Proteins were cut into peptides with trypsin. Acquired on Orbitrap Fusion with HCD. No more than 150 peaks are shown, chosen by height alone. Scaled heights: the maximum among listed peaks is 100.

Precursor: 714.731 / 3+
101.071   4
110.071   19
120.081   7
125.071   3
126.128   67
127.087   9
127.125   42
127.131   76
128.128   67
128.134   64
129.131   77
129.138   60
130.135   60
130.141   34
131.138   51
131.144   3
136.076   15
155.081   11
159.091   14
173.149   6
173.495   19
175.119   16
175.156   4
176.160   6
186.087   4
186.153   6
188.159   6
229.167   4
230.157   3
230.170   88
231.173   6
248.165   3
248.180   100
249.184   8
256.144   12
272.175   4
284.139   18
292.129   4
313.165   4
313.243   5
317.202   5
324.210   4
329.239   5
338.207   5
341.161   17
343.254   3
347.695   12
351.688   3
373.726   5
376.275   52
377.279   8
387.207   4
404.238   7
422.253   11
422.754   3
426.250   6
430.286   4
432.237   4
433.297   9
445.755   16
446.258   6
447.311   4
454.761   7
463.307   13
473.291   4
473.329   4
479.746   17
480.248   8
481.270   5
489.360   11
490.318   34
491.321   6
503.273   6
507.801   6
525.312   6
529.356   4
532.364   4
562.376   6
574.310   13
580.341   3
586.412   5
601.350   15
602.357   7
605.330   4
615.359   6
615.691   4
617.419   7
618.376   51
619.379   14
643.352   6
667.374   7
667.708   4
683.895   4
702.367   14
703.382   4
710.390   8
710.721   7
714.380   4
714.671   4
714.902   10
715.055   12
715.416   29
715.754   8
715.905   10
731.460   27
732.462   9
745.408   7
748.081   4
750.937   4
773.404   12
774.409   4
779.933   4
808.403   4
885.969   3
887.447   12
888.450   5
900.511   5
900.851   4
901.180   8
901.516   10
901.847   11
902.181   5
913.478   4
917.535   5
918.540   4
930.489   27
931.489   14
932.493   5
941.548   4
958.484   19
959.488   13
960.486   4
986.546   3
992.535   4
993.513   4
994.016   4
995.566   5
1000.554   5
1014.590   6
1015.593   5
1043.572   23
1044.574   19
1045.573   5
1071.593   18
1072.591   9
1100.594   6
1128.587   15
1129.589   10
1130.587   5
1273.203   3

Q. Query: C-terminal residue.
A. Lysine (K).

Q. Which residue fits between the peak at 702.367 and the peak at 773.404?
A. The peaks are 71.037 apart, matching alanine (A) with residue mass 71.037.

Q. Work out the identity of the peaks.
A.
y1 376.275
y2 490.318
y3 618.376
y4 731.460
y5 917.535
y6 1014.590
y6 2+ 507.801
b3 432.237
b4 503.273
b5 574.310
b6 702.367
b6 2+ 351.688
b7 773.404
b7 2+ 387.207
b8 887.447
b9 958.484
b9 2+ 479.746
b11 1128.587
y2-NH3 473.291
y3-NH3 601.350
a3 404.238
a7 745.408
a9 930.489
a11 1100.594
p 2+ 1071.593
internal GPW 341.161
immonium Q 101.071
immonium F 120.081
immonium W 159.091
tag ion 230.170
reporter 126.128
reporter 127.125
reporter 127.131
reporter 128.128
reporter 128.134
reporter 129.131
reporter 129.138
reporter 130.135
reporter 130.141
reporter 131.138
reporter 131.144
tag ion 13C 231.173
y1 13C 377.279
b9 2+ 13C 480.248
y2 13C 491.321
y3-NH3 13C 602.357
y3 13C 619.379
y4 13C 732.462
b7 13C 774.409
b8 13C 888.450
y5 13C 918.540
a9 13C 931.489
a9 13C2 932.493
b9 13C 959.488
b9 13C2 960.486
y6 13C 1015.593
b11 13C 1129.589
b11 13C2 1130.587

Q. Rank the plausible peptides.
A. RQFAAQANAIGPWIQNK(+229.16)
Probability correct: 99%
Close rivals: none found

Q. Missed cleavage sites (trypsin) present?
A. 1 skipped, after R1.

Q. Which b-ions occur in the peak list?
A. b3, b4, b5, b6, b7, b8, b9 and b11.

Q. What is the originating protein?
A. Actinin alpha 2 (ACTN2, A0A8D1QD64), residues 640 to 656.